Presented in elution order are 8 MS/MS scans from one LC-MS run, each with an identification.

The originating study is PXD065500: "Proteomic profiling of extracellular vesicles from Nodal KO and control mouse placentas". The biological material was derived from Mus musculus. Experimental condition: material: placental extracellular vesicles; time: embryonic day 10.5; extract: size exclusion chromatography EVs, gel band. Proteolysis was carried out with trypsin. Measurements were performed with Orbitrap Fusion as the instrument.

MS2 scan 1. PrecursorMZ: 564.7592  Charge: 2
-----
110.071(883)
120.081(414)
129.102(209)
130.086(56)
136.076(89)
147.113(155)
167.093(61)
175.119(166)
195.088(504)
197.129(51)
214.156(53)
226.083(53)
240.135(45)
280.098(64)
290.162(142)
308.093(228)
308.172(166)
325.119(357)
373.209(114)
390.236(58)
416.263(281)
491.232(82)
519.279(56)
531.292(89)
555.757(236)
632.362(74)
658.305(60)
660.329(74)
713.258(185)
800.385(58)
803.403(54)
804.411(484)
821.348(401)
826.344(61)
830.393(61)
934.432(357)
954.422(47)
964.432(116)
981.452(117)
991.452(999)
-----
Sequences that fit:
1. HGIC[+58.0055]EDLQR (0.90)
Protein's organism: Mus musculus
Peaks accounted for: 110.071 (immonium H), 167.093 (a2), 175.119 (y1), 195.088 (b2), 290.162 (b3-H2O), 308.172 (b3), 416.263 (y3), 531.292 (y4), 555.757 (p-H2O 2+), 660.329 (y5), 713.258 (b6), 821.348 (y6), 826.344 (b7), 934.432 (y7), 991.452 (y8)

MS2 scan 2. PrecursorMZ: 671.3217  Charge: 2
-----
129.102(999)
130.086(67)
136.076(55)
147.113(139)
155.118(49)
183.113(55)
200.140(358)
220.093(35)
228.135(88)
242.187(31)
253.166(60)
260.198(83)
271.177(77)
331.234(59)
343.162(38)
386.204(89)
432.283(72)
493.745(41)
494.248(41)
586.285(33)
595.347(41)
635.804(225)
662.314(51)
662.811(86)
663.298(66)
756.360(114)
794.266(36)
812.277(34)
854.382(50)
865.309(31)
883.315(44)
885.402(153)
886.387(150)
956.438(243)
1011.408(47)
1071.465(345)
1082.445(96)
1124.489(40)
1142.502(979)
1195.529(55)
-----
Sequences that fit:
1. AKADAEC[+58.0055]YTALK (0.90)
Protein's organism: Mus musculus
Peaks accounted for: 129.102 (y1-H2O), 130.086 (y1-NH3), 136.076 (immonium Y), 147.113 (y1), 183.113 (b2-NH3), 200.140 (b2), 242.187 (y2-H2O), 253.166 (b3-H2O), 260.198 (y2), 271.177 (b3), 331.234 (y3), 386.204 (b4), 432.283 (y4), 586.285 (b6), 595.347 (y5), 635.804 (y11 2+), 662.314 (p-H2O 2+), 662.811 (p-NH3 2+), 756.360 (y6), 885.402 (y7), 956.438 (y8), 1011.408 (b9), 1071.465 (y9), 1082.445 (b10), 1124.489 (y10-H2O), 1142.502 (y10), 1195.529 (b11)

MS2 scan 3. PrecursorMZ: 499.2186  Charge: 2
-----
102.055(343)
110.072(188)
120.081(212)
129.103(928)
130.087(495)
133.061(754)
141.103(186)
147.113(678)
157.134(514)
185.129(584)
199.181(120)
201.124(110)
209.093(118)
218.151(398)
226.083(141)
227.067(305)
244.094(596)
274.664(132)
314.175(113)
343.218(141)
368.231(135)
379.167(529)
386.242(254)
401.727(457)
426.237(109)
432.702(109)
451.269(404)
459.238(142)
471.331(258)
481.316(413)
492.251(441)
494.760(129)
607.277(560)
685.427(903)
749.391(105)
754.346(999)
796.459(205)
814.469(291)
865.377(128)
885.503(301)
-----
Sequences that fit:
1. DQFDIC[+58.0055]AK (0.90)
Protein's organism: Mus musculus
Peaks accounted for: 120.081 (immonium F), 129.103 (y1-H2O), 130.087 (y1-NH3), 147.113 (y1), 201.124 (y2-NH3), 218.151 (y2), 226.083 (b2-H2O), 227.067 (b2-NH3), 244.094 (b2), 379.167 (y3), 432.702 (y7-H2O 2+), 492.251 (y4), 607.277 (y5), 754.346 (y6), 865.377 (y7-NH3)

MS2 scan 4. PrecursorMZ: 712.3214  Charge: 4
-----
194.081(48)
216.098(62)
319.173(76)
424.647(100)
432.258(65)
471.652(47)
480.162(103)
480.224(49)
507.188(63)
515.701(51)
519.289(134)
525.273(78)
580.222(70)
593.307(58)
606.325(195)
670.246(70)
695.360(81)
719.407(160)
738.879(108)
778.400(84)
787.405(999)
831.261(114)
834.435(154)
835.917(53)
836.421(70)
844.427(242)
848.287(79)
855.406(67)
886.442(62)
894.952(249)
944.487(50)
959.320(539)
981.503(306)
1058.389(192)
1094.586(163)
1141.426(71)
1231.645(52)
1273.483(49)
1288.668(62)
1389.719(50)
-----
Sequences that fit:
1. SNTHDDC[+58.0055]QVTNPSTGHLFDLSSLSGR (0.90)
Protein's organism: Mus musculus
Peaks accounted for: 216.098 (internal NT), 319.173 (y3), 432.258 (y4), 471.652 (b8-NH3 2+), 480.162 (b8 2+), 480.224 (internal PSTGH), 519.289 (y5), 525.273 (y15 3+), 580.222 (b10 2+), 593.307 (internal PSTGHL), 606.325 (y6), 670.246 (b6), 695.360 (y13 2+), 719.407 (y7), 738.879 (y14 2+), 778.400 (y15-H2O 2+), 787.405 (y15 2+), 831.261 (b7), 834.435 (y8), 835.917 (y16-NH3 2+), 836.421 (y16-NH3 2+ isotope), 844.427 (y16 2+), 886.442 (y17-NH3 2+), 894.952 (y17 2+), 944.487 (y18 2+), 959.320 (b8), 981.503 (y9), 1058.389 (b9), 1094.586 (y10), 1141.426 (b10-H2O), 1231.645 (y11), 1273.483 (b11), 1288.668 (y12), 1389.719 (y13)

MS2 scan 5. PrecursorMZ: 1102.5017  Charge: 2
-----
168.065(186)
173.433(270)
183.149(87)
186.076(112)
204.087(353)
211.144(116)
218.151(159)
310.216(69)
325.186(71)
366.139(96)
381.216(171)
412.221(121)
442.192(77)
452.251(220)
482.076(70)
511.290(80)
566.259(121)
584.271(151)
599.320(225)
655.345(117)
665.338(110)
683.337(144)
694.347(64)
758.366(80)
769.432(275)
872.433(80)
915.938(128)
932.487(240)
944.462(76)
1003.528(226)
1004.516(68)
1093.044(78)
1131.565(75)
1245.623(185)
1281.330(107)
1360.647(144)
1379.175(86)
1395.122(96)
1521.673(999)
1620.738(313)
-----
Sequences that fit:
1. GDSGGPLVC[+58.0055]DNQAYGLFAYAK (0.90)
Peaks accounted for: 183.149 (internal PL-CO), 211.144 (internal PL), 218.151 (y2), 310.216 (internal PLV), 325.186 (internal GGPL), 381.216 (y3), 452.251 (y4), 566.259 (b7-H2O), 584.271 (b7), 599.320 (y5), 655.345 (a8), 665.338 (b8-H2O), 683.337 (b8), 769.432 (y7), 915.938 (y16 2+), 932.487 (y8), 944.462 (y17 2+), 1003.528 (y9), 1004.516 (y9 isotope), 1131.565 (y10), 1245.623 (y11), 1360.647 (y12), 1521.673 (y13), 1620.738 (y14)

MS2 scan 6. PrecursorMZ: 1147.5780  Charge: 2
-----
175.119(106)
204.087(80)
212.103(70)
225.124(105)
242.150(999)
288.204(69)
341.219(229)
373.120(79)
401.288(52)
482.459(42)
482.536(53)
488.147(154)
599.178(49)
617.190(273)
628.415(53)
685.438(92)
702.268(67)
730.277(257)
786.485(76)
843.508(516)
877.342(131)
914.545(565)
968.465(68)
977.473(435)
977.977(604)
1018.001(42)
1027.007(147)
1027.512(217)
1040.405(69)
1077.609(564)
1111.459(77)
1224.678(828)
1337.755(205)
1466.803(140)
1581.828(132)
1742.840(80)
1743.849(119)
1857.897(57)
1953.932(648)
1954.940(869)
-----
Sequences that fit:
1. IQVPNC[+58.0055]DEIFYAGTGNLLLR (0.90)
Protein's organism: Mus musculus
Peaks accounted for: 175.119 (y1), 212.103 (internal PN), 225.124 (b2-NH3), 242.150 (b2), 288.204 (y2), 341.219 (b3), 373.120 (internal PNC[+58.0055]), 401.288 (y3), 488.147 (internal PNC[+58.0055]D), 617.190 (internal PNC[+58.0055]DE), 628.415 (y5), 685.438 (y6), 730.277 (internal PNC[+58.0055]DEI), 786.485 (y7), 843.508 (y8), 914.545 (y9), 968.465 (y17-H2O 2+), 977.473 (y17 2+), 977.977 (y17 2+ isotope), 1018.001 (y18-H2O 2+), 1027.007 (y18 2+), 1027.512 (y18 2+ isotope), 1077.609 (y10), 1224.678 (y11), 1337.755 (y12), 1466.803 (y13), 1581.828 (y14), 1742.840 (y15), 1743.849 (y15 isotope), 1953.932 (y17), 1954.940 (y17 isotope)

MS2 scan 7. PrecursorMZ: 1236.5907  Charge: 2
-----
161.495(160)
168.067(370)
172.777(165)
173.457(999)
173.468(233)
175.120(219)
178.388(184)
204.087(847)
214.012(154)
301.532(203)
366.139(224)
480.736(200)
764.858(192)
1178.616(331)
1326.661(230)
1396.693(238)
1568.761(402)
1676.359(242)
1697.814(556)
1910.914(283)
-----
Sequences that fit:
1. SC[+58.0055]TVLNVEGDAFGAGLLQSYVDR (0.90)
Protein's organism: Mus musculus
Peaks accounted for: 175.120 (y1), 1178.616 (y11), 1396.693 (y13), 1568.761 (y15), 1697.814 (y16), 1910.914 (y18)

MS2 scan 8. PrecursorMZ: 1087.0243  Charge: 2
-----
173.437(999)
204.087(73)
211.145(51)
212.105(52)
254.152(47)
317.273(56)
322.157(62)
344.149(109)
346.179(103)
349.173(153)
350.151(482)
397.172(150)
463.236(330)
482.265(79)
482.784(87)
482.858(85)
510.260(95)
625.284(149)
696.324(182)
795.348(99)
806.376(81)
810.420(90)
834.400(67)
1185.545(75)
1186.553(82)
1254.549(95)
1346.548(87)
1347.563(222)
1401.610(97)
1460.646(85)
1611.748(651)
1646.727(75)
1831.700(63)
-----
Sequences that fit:
1. YWLVPIFSSLGDGC[+58.0055]SFPAR (0.90)
Protein's organism: Mus musculus
Peaks accounted for: 322.157 (a2), 350.151 (b2), 463.236 (b3), 795.348 (y7), 806.376 (y15 2+), 1254.549 (y12), 1401.610 (y13), 1611.748 (y15)